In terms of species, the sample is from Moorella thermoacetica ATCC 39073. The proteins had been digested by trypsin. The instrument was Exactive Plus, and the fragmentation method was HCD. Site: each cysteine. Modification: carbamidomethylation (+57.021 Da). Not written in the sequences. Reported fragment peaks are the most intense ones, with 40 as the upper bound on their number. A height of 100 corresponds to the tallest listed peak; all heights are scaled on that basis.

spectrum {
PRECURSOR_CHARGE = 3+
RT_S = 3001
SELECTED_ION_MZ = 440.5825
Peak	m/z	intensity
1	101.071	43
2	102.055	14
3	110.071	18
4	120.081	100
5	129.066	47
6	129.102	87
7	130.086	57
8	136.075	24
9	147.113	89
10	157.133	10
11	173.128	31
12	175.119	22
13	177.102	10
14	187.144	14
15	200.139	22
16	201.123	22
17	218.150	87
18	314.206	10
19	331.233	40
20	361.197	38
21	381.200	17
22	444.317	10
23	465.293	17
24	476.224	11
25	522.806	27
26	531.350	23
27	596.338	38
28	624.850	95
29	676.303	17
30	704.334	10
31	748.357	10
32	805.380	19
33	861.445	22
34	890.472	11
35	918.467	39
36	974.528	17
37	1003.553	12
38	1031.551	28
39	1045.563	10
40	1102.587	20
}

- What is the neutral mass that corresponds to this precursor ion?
  Computed: 1318.726 Da. Method: (m/z − 1.00728) × 3.

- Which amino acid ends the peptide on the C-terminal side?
  K = lysine.

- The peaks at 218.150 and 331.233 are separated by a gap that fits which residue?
  Between the peaks lies a gap of 113.083, matching leucine or isoleucine (L/I), for which the residue mass is 113.084.

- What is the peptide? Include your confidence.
  #1 AGFDREISILAK 99%

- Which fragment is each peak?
  101.071: a2 | 102.055: E immonium | 120.081: F immonium | 129.066: b2 | 129.102: y1-H2O | 130.086: y1-NH3 | 147.113: y1 | 200.139: y2-H2O | 201.123: y2-NH3 | 218.150: y2 | 314.206: y3-NH3 | 331.233: y3 | 444.317: y4 | 465.293: y8^2+ | 476.224: int. GFDR | 522.806: y9^2+ | 531.350: y5 | 596.338: y10^2+ | 624.850: y11^2+ | 676.303: b6 | 1102.587: b10